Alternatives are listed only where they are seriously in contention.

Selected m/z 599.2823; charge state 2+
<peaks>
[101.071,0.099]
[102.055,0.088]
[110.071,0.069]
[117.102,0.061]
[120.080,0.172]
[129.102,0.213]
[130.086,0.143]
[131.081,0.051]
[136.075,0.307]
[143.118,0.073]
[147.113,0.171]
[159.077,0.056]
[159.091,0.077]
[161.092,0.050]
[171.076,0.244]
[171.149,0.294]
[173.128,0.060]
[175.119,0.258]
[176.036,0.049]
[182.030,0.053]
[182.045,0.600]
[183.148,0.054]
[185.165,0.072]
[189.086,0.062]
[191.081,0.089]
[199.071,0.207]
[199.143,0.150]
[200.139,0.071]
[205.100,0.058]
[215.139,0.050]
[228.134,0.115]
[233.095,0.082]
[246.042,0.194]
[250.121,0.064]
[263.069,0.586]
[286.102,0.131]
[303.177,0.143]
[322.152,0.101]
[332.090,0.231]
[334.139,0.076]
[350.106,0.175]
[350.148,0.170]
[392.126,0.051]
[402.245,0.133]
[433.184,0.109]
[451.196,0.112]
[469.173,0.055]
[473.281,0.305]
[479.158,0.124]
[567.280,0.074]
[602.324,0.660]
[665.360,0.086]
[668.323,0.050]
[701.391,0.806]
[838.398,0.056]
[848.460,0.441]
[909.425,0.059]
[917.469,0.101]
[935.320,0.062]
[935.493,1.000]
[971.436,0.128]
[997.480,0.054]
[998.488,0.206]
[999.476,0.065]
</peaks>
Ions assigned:
175.119: y1
303.177: y2
402.245: y3
473.281: y4
602.324: y5
701.391: y6
848.460: y7
935.493: y8
263.069: b2
199.071: b2-CH4SO
286.102: b3-CH4SO
332.090: b3-H2O
479.158: b4-H2O
567.280: p-CH4SO^2+
200.139: int. VQ-CO
228.134: int. VQ
101.071: Imm-Q
102.055: Imm-E
120.080: Imm-F
Peptide call: DM(ox)SFVEAVQR (confidence 0.99)
Chemical formula: C50H80N14O18S
Intensity explained: 52%
Bonds covered: 8 of 9
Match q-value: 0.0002
Observed mass: 1196.550 Da

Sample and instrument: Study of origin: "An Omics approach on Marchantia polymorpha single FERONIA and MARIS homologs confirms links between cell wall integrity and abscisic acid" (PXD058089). The biological material was derived from Marchantia polymorpha. The enzyme used for digestion was trypsin. Setup: Q Exactive Plus, HCD.